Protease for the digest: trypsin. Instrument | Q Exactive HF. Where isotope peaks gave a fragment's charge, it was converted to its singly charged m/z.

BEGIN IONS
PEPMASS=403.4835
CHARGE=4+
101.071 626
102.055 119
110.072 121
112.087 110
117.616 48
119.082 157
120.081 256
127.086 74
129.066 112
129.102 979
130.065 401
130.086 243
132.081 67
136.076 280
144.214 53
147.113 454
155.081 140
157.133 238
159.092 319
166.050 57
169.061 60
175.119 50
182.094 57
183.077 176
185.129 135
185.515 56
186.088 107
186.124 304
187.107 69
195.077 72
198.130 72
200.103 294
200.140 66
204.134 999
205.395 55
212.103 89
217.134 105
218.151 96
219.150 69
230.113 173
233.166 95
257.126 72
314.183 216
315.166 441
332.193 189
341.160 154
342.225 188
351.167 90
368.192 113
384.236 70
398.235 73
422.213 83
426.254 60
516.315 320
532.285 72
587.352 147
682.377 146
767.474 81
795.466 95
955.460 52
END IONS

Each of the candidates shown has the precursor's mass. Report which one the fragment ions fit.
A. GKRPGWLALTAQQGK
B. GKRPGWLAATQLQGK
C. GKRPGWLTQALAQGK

Candidate C.

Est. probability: 99%
Peak assignments: 101.07 [immonium Q] | 112.09 [immonium R-NH3] | 129.10 [y1-H2O] | 130.09 [y1-NH3] | 147.11 [y1] | 159.09 [immonium W] | 186.12 [b2] | 187.11 [y2-NH3] | 204.13 [y2] | 257.13 [AQG internal] | 314.18 [y3-H2O] | 315.17 [y3-NH3] | 332.19 [y3] | 341.16 [PGW internal] | 342.23 [b3] | 398.24 [b7++] | 516.32 [y5] | 587.35 [y6] | 682.38 [b6] | 795.47 [b7]